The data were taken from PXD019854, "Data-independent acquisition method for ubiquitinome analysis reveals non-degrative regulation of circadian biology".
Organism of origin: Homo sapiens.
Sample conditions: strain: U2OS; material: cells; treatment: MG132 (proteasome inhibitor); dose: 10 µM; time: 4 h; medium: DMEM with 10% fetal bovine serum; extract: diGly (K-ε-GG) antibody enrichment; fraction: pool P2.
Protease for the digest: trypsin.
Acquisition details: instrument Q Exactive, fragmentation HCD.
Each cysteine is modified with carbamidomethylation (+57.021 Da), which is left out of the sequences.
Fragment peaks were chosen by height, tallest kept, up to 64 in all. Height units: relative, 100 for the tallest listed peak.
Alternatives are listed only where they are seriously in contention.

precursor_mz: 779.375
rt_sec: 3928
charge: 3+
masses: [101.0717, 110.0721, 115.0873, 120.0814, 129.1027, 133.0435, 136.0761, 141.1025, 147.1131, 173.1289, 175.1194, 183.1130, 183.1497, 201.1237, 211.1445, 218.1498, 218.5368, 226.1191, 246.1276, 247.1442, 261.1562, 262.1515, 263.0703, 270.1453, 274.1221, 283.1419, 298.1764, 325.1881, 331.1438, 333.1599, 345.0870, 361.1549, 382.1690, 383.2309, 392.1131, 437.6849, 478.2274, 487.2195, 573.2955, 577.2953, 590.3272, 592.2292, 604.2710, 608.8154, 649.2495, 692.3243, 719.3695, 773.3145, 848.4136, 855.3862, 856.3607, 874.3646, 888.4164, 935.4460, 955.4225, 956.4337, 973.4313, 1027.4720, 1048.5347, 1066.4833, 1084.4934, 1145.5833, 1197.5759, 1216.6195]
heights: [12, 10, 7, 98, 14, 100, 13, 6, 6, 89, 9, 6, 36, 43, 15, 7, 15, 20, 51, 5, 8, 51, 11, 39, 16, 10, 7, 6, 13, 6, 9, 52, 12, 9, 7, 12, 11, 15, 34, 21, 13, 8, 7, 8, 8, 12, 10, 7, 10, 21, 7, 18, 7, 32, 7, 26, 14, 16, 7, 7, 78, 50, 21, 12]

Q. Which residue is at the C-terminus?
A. The residue is lysine (K).

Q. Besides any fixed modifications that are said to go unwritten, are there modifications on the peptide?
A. Yes, namely oxidation on M3 and a diglycine remnant of ubiquitin on K18.

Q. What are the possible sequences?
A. {"TVM(+15.99)DEGPQVFAPLSEESK(+114.04)NK": "almost certain, 99%"}

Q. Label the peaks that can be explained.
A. 147.1131 = y1 | 261.1562 = y2 | 590.3272 = y4 | 719.3695 = y5 | 848.4136 = y6 | 935.4460 = y7 | 1048.5347 = y8 | 1145.5833 = y9 | 573.2955 = y9++ | 1216.6195 = y10 | 608.8154 = y10++ | 201.1237 = b2 | 592.2292 = b5 | 649.2495 = b6 | 874.3646 = b8 | 973.4313 = b9 | 129.1027 = y1-H2O | 183.1130 = b2-H2O | 856.3607 = b8-H2O | 955.4225 = b9-H2O | 173.1289 = a2 | 283.1419 = int. GPQ | 298.1764 = int. PLS | 325.1881 = int. PQV | 392.1131 = int. M(+15.99)DE | 101.0717 = immonium Q | 120.0814 = immonium F

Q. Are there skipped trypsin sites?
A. No missed sites.

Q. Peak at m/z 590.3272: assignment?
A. m/z 590.3272, ion y4, the last 4 residues (SKNK), charge 1+.

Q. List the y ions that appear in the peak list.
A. y1, y2, y4, y5, y6, y7, y8, y9 and y10.

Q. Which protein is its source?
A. Centromere/kinetochore protein zw10 homolog (ZW10, O43264), residues 688 to 707.